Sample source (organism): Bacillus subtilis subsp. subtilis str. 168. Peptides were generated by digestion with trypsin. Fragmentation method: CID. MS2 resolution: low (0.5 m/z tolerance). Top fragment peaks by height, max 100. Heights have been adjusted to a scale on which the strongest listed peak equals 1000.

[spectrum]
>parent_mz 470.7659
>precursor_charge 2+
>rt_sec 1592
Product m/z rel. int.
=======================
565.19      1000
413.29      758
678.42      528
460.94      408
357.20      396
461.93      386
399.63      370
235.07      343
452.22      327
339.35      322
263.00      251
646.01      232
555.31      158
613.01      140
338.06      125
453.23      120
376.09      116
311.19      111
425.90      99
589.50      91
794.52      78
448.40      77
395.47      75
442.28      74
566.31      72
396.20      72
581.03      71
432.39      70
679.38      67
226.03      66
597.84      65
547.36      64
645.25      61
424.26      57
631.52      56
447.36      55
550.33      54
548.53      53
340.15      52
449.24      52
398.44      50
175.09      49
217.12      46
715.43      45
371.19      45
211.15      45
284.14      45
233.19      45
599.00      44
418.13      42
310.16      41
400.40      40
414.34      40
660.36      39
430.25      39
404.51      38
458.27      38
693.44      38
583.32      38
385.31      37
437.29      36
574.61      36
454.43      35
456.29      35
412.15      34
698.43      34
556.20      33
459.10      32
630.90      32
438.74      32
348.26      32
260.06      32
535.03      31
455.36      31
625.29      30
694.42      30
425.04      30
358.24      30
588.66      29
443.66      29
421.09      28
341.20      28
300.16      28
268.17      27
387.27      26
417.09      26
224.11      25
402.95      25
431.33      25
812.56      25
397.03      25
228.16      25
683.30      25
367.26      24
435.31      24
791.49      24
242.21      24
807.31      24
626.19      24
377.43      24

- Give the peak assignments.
  310.16 is y2 +YK | 565.19 is y4 +VR | 678.42 is y5 +I | 413.29 is y6++ +F | 263.00 is b2 +DF | 376.09 is b3 +I | 235.07 is a2 | 566.31 is y4 iso1 | 679.38 is y5 iso1

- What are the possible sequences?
  DFIVRYK, 90%

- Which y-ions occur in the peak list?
  y2, y4, y5 and y6.

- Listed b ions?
  b2 and b3.